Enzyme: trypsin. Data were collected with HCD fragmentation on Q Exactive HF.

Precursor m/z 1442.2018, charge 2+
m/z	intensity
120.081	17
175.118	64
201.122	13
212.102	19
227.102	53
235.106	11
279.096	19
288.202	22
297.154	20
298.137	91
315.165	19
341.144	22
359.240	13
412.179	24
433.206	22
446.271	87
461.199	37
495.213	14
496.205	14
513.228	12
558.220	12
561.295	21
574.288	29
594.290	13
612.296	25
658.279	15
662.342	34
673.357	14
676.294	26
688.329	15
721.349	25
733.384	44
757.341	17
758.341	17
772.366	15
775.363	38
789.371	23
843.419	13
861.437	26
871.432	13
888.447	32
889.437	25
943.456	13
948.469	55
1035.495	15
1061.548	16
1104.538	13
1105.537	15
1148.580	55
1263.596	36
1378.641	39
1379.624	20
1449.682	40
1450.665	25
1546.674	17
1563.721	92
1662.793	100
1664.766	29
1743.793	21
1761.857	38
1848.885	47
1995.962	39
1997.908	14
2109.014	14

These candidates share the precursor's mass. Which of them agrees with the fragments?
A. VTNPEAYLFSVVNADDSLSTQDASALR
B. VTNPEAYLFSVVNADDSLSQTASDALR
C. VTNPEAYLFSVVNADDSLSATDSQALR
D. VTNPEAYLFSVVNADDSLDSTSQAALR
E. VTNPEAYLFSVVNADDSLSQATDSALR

Pick E, VTNPEAYLFSVVNADDSLSQATDSALR. Compare the matched b and y ions: 23 for A, 24 for B, 22 for C, 21 for D and 26 for E.

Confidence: 0.99
Annotation: 175.118 (y1), 288.202 (y2), 359.240 (y3), 446.271 (y4), 561.295 (y5), 662.342 (y6), 733.384 (y7), 861.437 (y8), 948.469 (y9), 1061.548 (y10), 1148.580 (y11), 1263.596 (y12), 1378.641 (y13), 1449.682 (y14), 1563.721 (y15), 1662.793 (y16), 1761.857 (y17), 1848.885 (y18), 1995.962 (y19), 2109.014 (y20), 201.122 (b2), 315.165 (b3), 612.296 (b6), 775.363 (b7), 888.447 (b8), 1035.495 (b9), 843.419 (y8-H2O), 1546.674 (y15-NH3), 297.154 (b3-H2O), 298.137 (b3-NH3), 594.290 (b6-H2O), 757.341 (b7-H2O), 758.341 (b7-NH3), 1104.538 (b10-H2O), 212.102 (internal NP), 227.102 (internal PE), 235.106 (internal AY), 341.144 (internal NPE), 412.179 (internal NPEA), 461.199 (internal PEAY), 574.288 (internal PEAYL), 721.349 (internal PEAYLF), 120.081 (imm(F)), 1105.537 (b10-H2O M+1)